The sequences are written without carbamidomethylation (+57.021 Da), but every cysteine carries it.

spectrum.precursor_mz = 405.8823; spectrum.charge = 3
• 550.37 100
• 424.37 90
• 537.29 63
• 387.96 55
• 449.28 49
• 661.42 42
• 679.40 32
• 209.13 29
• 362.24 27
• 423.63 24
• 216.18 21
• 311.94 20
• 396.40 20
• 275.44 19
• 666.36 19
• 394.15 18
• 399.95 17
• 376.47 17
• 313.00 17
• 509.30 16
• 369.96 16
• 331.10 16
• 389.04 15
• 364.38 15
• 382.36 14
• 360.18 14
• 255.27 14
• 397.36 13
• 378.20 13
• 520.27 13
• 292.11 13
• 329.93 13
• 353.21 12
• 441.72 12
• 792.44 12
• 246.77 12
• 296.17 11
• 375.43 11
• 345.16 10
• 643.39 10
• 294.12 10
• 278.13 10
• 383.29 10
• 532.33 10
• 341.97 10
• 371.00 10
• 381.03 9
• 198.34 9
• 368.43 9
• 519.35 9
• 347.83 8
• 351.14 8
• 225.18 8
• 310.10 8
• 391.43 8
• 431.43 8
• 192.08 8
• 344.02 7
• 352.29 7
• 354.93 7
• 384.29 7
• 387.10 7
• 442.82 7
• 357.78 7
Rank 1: AHSQLETSSKK
Estimated probability: 99%
Also possible: none in contention
Error: -0.4 ppm; Matched intensity: 39%; Bonds covered: 7 of 10; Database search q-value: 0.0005
Marked peaks: 550.37: y5, 424.37: b4, 537.29: b5, 449.28: y4, 679.40: y6, 209.13: b2, 362.24: y3, 666.36: b6, 792.44: y7, 296.17: b3, 278.13: b3-18, 431.43: y4-18, 192.08: b2-17

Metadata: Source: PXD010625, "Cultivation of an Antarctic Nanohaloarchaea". Cell pellet bead-beaten in RIPA buffer; proteins separated on 3-8% Tris-acetate gel, silver-stained, sliced by size range, reduced, alkylated, trypsin-digested in gel; nanoLC-MS/MS on Orbitrap Fusion Lumos. Recorded for this sample: run type: fraction series; organism: Candidatus Nanohaloarchaeum antarcticus with Halorubrum lacusprofundi (enrichment co-culture); material: cells (whole cell protein extract); extract: SDS-PAGE gel slice, in-gel trypsin digest; fraction: gel slice 175-315 kDa. Proteolysis was carried out with trypsin. Data were collected on Orbitrap Fusion Lumos. Fragment masses are of low resolution, good to about 0.5 m/z.